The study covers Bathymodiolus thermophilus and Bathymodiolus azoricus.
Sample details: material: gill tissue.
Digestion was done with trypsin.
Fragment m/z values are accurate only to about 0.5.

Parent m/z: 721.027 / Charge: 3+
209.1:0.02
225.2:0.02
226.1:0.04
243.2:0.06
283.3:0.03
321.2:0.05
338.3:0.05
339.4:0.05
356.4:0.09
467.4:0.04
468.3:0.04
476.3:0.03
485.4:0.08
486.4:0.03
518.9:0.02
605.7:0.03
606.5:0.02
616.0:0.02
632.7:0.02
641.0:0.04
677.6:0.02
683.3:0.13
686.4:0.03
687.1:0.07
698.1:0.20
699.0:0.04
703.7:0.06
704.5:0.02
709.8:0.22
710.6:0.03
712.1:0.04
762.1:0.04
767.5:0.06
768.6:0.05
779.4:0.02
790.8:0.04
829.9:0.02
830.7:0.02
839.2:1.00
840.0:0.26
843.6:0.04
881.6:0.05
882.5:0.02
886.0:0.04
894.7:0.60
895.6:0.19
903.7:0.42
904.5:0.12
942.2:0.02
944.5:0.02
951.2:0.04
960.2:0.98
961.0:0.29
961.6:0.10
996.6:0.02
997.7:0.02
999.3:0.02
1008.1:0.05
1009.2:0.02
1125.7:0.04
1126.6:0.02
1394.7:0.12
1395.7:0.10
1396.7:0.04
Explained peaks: 476.3 = y4, 881.6 = y7 +LYE, 996.6 = y8 +D, 1125.7 = y9 +E, 1394.7 = y12 +PGD, 698.1 = y12++, 762.1 = y13++ +K, 839.2 = y15++ +PG, 903.7 = y16++ +E, 960.2 = y17++ +I, 683.3 = y18+++ +K, 243.2 = b2 +NK, 356.4 = b3 +I, 485.4 = b4 +E, 767.5 = b7 +PGK, 518.9 = b10++ +PGD, 843.6 = b15++, 1008.1 = b18++ +LSE, 894.7 = y16-H2O++, 951.2 = y17-H2O++, 226.1 = b2-NH3, 338.3 = b3-H2O, 467.4 = b4-H2O, 468.3 = b4-NH3, 486.4 = b4 iso1, 882.5 = y7 iso1, 997.7 = y8 iso1, 1126.6 = y9 iso1, 1395.7 = y12 iso1
Best hit: NKIEPGKPGDEDLYELSEK
Conf.: 99%
PTMs: none
Molecular formula: C94H149N23O35
Share of listed intensity explained: 68%
Measured neutral mass: 2160.059 Da
Residues whose order the peaks leave open: P5-G6, P8-D10, L13-E15, L16-E18